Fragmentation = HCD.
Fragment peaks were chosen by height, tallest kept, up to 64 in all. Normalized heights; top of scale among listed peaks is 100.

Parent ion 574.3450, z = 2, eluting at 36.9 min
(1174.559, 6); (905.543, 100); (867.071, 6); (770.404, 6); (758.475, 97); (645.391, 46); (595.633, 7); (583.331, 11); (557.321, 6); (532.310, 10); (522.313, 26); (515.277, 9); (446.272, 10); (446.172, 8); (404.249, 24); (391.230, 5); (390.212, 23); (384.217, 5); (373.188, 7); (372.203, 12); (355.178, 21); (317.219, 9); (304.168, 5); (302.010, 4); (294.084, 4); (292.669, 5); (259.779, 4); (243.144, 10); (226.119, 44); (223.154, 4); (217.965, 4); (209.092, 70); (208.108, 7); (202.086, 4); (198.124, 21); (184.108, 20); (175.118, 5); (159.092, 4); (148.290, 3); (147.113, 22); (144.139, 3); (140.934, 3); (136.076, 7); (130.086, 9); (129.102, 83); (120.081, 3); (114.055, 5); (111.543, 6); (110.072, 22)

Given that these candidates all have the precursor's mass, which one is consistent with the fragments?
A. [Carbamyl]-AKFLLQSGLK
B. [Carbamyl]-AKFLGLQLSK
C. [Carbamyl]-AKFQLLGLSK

Answer: A
For the b and y ions, the match counts are 9 for A, 6 for B and 6 for C.

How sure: very strong
Assigned peaks: 120.081 is imm F, 129.102 is y1-H2O, 130.086 is y1-NH3, 147.113 is y1, 226.119 is b2-NH3, 243.144 is b2, 317.219 is y3, 372.203 is b3-H2O, 373.188 is b3-NH3, 390.212 is b3, 404.249 is y4, 515.277 is y5-NH3, 532.310 is y5, 645.391 is y6, 758.475 is y7, 905.543 is y8